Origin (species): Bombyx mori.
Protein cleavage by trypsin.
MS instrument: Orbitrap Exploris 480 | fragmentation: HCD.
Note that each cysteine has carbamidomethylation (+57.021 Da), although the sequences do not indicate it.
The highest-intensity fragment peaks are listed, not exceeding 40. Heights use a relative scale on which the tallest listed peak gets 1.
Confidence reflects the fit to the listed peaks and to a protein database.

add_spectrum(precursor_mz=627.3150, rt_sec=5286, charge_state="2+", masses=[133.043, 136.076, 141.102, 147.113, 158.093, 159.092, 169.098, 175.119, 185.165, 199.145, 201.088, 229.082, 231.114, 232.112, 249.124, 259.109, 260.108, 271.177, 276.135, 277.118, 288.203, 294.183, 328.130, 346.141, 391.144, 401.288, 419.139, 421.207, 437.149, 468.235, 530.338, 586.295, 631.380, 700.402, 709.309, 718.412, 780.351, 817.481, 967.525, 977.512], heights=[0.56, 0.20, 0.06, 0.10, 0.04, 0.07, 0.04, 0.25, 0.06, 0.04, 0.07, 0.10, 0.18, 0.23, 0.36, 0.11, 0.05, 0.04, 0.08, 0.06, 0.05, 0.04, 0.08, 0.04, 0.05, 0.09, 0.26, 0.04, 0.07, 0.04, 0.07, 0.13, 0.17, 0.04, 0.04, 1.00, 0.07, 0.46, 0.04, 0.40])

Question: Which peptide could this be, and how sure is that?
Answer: EFCVSTELLR (confidence 99%)

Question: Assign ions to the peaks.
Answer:
mz,ion
133.043,imm. C(cam)
158.093,y1-NH3
175.119,y1
232.112,CV-CO internal
249.124,a2
259.109,b2-H2O
260.108,CV internal
271.177,y2-NH3
277.118,b2
288.203,y2
401.288,y3
419.139,b3-H2O
437.149,b3
631.380,y5
700.402,y6-H2O
718.412,y6
817.481,y7
977.512,y8

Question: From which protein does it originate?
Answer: Yellow-c (693001, Q2HZG4), residues 273 to 282 (other genes whose proteins hold it: 1).